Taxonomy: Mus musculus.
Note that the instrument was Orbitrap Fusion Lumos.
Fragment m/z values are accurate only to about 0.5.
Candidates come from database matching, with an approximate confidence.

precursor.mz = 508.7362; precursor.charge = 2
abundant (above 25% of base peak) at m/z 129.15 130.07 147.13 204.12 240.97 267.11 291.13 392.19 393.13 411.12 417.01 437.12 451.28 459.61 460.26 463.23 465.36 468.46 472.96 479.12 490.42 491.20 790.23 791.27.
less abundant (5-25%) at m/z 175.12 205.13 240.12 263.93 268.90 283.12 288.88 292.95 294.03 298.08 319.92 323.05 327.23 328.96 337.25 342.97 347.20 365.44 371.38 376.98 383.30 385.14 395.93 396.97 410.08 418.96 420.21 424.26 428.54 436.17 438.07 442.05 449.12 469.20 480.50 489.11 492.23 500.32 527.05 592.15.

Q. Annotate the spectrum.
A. y1 +K at 147.13, y2 +G at 204.12, y3 +S at 291.13, y4 +T at 392.19, y5 +S at 479.12, y1-H2O at 129.15, b2-H2O at 240.12, b3-H3PO4 at 327.23, precursor-H3PO4^2 at 459.61

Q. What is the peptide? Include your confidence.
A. KES(+79.97)LSTSGK (0.85); KESLS(+79.97)TSGK (0.15)
These differ only in where the modification sits.

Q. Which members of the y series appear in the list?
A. y1, y2, y3, y4 and y5.